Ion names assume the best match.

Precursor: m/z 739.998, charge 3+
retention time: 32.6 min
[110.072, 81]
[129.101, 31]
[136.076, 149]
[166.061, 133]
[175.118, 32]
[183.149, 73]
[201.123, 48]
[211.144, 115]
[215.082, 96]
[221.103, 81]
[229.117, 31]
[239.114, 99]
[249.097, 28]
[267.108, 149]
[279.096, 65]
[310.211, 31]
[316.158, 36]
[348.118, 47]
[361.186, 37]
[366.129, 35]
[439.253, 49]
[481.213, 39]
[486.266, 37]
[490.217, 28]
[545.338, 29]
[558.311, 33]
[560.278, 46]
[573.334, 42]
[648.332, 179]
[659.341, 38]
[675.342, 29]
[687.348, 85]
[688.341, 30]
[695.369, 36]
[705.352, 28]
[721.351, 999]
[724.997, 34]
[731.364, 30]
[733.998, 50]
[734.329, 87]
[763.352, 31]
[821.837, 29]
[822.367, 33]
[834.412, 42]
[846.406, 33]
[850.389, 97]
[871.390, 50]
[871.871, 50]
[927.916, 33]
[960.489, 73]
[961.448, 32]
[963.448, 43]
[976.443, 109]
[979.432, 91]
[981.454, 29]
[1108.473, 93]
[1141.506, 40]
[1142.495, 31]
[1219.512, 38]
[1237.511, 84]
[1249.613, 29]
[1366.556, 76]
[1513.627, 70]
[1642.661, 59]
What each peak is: 648.33 [y5], 267.11 [b2], 166.06 [b1], 211.14 [int PL], 976.44 [y16^2], 239.11 [a2], 850.39 [y7], 1108.47 [y9], 979.43 [y8], 734.33 [p-NH3^3], 687.35 [b6-H2O], 1237.51 [y10], 110.07 [immonium H], 1366.56 [y11], 183.15 [int PL-CO], 1513.63 [y12], 1642.66 [y13], 871.39 [y14^2], 734.00 [p-H2O^3], 439.25 [int PLVE], 201.12 [int VE-CO], 963.45 [b8-H2O], 834.41 [b7-H2O], 481.21 [y8-H2O^2], 1219.51 [y10-H2O], 316.16 [y5-NH3^2], 558.31 [b5-H2O], 927.92 [b15^2], 763.35 [y6], 229.12 [int VE], 310.21 [int PLV], 821.84 [y13^2], 981.45 [b8], 249.10 [b2-H2O], 705.35 [b6], 490.22 [y8^2]
Peptide candidates: {"[+27.9949]-HTPLVEFEEEESDKRESE": "high"}
Modifications: formylation on the N-terminus
Calculated mass: 2216.9710 Da
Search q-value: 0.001
Observed mass: 2216.972 Da
Order not fixed by the main ion series: P3-L4, K14-R15, E16-E18

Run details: Digestion: trypsin. Setup: Orbitrap Fusion Lumos, HCD.